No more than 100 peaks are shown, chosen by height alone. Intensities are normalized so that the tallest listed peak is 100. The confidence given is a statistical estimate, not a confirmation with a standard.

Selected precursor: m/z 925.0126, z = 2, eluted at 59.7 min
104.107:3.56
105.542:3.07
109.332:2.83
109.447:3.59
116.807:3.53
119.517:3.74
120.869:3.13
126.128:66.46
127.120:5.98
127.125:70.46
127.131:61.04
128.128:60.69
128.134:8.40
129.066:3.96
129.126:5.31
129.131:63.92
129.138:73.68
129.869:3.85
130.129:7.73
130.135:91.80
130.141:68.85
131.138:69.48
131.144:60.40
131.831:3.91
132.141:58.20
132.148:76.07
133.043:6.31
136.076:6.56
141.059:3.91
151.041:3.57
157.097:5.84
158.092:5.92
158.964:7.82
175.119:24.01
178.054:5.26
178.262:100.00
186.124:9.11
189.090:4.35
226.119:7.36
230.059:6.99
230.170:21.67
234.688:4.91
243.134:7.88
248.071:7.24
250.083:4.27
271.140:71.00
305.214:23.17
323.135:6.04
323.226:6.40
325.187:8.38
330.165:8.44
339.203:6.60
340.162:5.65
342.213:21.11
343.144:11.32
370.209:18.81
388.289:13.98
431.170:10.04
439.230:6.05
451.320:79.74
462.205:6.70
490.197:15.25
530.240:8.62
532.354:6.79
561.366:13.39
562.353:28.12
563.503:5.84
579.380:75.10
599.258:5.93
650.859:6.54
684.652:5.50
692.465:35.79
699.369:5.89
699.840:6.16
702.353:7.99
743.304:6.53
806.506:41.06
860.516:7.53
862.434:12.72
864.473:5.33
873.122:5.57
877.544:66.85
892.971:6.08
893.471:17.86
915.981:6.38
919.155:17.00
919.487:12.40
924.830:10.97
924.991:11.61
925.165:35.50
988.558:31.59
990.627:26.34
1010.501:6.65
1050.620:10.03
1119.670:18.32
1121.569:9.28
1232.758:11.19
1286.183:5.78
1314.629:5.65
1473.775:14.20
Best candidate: VGNVC[Carbamidomethyl]SLEIANIQK[TMTpro]
Confidence: 99%
Calculated mass: 1848.0100 Da
Share of listed intensity explained: 71%
Neutral mass: 1848.011 Da
Ion assignments:
| m/z | ion |
|---|---|
| 451.32 | y1 |
| 579.38 | y2 |
| 692.47 | y3 |
| 806.51 | y4 |
| 877.54 | y5 |
| 990.63 | y6 |
| 1119.67 | y7 |
| 1232.76 | y8 |
| 157.10 | b2 |
| 271.14 | b3 |
| 370.21 | b4 |
| 530.24 | b5 |
| 561.37 | y2-H2O |
| 562.35 | y2-NH3 |
| 860.52 | y5-NH3 |
| 599.26 | b6-H2O |
| 342.21 | a4 |
| 230.06 | int C[Carbamidomethyl]S-H2O |
| 243.13 | int LE |
| 248.07 | int C[Carbamidomethyl]S |
| 330.17 | int SLE |
| 431.17 | int GNVC[Carbamidomethyl] |
| 490.20 | int C[Carbamidomethyl]SLE |
| 133.04 | C(cam) immonium |
| 305.21 | whole tag |
| 126.13 | reporter |
| 127.12 | reporter |
| 127.13 | reporter |
| 127.13 | reporter |
| 128.13 | reporter |
| 128.13 | reporter |
| 129.13 | reporter |
| 129.13 | reporter |
| 129.14 | reporter |
| 130.13 | reporter |
| 130.14 | reporter |
| 130.14 | reporter |
| 131.14 | reporter |
| 131.14 | reporter |
| 132.14 | reporter |
| 132.15 | reporter |

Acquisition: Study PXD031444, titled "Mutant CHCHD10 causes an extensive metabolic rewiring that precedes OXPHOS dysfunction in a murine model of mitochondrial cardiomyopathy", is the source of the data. Source species: Mus musculus. Recorded for this sample: material: heart. Proteins were subjected to digestion with trypsin. Measured on Orbitrap Fusion Lumos (HCD).